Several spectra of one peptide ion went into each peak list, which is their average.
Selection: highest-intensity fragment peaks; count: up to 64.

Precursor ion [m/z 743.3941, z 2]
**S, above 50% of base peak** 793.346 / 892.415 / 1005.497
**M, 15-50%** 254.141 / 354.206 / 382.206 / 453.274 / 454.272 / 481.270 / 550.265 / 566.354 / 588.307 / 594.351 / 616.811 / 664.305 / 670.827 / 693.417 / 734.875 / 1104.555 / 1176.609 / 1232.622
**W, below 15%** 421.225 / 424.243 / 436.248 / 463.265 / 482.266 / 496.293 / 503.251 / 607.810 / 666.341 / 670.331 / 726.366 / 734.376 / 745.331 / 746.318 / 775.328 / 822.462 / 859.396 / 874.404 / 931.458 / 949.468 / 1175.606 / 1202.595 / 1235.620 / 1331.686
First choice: GPVGAVLVENEHHK [0.99]
Monoisotopic mass: 1484.7736 Da
Share of listed intensity explained: 92%
Backbone bonds with an ion: 12 of 13
Order not fixed by the main ion series: G1-P2
Annotated peaks:
- b3, 254.14
- a5, 354.21
- b5, 382.21
- y3, 421.23
- int. PVGAV, 424.24
- a6, 453.27
- a6+i, 454.27
- b6-H2O, 463.27
- b6, 481.27
- b6+i, 482.27
- y8²⁺, 503.25
- y4, 550.27
- a7, 566.35
- y10²⁺, 588.31
- b7, 594.35
- y11-H2O²⁺, 607.81
- y11²⁺, 616.81
- y5, 664.31
- y12²⁺, 666.34
- b13²⁺, 670.33
- b13²⁺+i, 670.83
- b8, 693.42
- precursor-H2O²⁺, 734.38
- precursor-NH3²⁺, 734.88
- y6-H2O, 775.33
- y6, 793.35
- b9, 822.46
- y7-H2O, 874.40
- y7, 892.42
- y8, 1005.50
- y9, 1104.56
- y10, 1175.61
- b12, 1202.60
- y11, 1232.62
- y12, 1331.69

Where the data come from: The material is from Zea mays. Note that fragmentation was by CID.